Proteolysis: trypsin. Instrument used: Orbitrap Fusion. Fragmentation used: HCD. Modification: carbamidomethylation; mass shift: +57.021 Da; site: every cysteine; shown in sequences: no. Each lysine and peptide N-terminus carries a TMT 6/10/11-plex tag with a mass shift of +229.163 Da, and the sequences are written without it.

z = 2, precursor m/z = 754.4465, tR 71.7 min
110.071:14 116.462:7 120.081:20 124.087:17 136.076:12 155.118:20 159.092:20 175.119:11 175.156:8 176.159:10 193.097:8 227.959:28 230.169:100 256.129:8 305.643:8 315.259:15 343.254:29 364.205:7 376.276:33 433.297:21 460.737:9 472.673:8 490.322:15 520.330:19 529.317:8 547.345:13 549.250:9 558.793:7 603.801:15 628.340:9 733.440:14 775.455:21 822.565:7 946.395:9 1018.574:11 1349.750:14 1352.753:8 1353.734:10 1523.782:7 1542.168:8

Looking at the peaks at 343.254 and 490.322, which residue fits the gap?
Gap 147.068: phenylalanine (F), residue mass 147.068.

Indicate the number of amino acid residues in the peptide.
10 residues.

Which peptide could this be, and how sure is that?
IFGIDNVSGK
Conf.: 0.99

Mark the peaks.
376.276 -> y1; 433.297 -> y2; 520.330 -> y3; 733.440 -> y5; 1018.574 -> y8; 343.254 -> b1; 490.322 -> b2; 547.345 -> b3; 775.455 -> b5; 315.259 -> a1; 120.081 -> immonium F; 230.169 -> intact tag

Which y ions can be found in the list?
y1, y2, y3, y5 and y8.